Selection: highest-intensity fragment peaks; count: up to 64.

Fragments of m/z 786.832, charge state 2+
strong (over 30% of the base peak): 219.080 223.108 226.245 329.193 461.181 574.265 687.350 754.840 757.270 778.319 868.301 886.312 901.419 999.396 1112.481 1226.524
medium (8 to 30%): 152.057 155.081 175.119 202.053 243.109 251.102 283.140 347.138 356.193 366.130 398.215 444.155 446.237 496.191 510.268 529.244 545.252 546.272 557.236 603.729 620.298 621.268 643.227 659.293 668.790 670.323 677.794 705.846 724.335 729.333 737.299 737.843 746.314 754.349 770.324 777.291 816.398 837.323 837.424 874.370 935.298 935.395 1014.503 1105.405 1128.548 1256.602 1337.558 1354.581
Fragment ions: 175.119 y1, 329.193 y3, 496.191 y4, 643.227 y5, 757.270 y6, 886.312 y7, 999.396 y8, 1112.481 y9, 1226.524 y10, 1354.581 y11, 677.794 y11^2+, 219.080 b2, 347.138 b3, 461.181 b4, 574.265 b5, 687.350 b6, 816.398 b7, 398.215 y4-H3PO4, 545.252 y5-H3PO4, 659.293 y6-H3PO4, 868.301 y7-H2O, 901.419 y8-H3PO4, 935.395 y8-CH4SO, 1014.503 y9-H3PO4, 1128.548 y10-H3PO4, 1256.602 y11-H3PO4, 1337.558 y11-NH3, 668.790 y11-H2O^2+, 155.081 b2-CH4SO, 283.140 b3-CH4SO, 444.155 b4-NH3, 510.268 b5-CH4SO, 557.236 b5-NH3, 670.323 b6-NH3, 546.272 a5, 737.843 parent-H3PO4^2+, 778.319 parent-NH3^2+, 243.109 internal QN, 356.193 internal QNL
Interpretation: AM(+15.99)QNLIENM(+15.99)S(+79.97)PGR
How sure: high
Alternative assignments: n/a
Molecular formula: C59H102N19O25PS2 | Intensity explained: 72% | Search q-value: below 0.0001 | Observed mass: 1571.649 Da | Residues the ladder does not order: A1-M2, P11-G12

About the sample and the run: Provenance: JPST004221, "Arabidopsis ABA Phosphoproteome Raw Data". Sampled organism(s): Arabidopsis thaliana. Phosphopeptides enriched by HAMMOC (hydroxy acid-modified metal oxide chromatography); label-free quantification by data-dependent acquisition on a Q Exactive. Sample details: strain: Col-0; genotype: wild type; material: root; treatment: abscisic acid (ABA); dose: 50 µM; time: 0 min; extract: phosphopeptide enrichment (HAMMOC). Cleavage enzyme: trypsin. Setup: Q Exactive, HCD.